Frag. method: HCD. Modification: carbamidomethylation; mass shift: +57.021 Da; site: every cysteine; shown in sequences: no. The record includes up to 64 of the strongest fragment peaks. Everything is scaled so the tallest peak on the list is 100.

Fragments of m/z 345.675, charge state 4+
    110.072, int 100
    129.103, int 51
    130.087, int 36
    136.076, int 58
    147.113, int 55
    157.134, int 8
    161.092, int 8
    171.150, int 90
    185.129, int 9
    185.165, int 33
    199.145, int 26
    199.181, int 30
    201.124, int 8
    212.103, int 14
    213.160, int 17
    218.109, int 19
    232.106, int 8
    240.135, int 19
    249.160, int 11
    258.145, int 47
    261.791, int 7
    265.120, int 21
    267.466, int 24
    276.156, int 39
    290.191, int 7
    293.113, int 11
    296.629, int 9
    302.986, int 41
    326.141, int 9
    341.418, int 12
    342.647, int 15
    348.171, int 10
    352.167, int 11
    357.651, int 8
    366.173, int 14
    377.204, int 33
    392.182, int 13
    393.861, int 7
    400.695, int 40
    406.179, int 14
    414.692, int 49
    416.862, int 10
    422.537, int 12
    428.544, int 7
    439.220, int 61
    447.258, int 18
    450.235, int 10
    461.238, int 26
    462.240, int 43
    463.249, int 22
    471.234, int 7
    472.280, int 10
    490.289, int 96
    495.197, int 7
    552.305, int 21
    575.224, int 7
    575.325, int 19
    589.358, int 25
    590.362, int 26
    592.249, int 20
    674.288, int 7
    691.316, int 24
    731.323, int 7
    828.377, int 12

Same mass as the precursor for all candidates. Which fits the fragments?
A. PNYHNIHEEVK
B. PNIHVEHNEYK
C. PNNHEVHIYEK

Choice C, PNNHEVHIYEK. Series b and y, matched ions: 2 for A, 5 for B and 12 for C.

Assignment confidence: very high
Marked peaks: y1 = 147.113 | y2 = 276.156 | y3 = 439.220 | y4 = 552.305 | b2 = 212.103 | b4(2+) = 232.106 | b5 = 592.249 | b5(2+) = 296.629 | b6 = 691.316 | b7 = 828.377 | b7(2+) = 414.692 | b8(2+) = 471.234 | y1-H2O = 129.103 | y1-NH3 = 130.087 | y2-H2O = 258.145 | y7-H2O(2+) = 450.235 | b5-NH3 = 575.224 | b6-NH3 = 674.288 | b7-NH3(2+) = 406.179 | precursor-NH3(4+) = 341.418 | int. YE-CO = 265.120 | int. YE = 293.113 | int. NNHE = 495.197 | immonium H = 110.072 | immonium Y = 136.076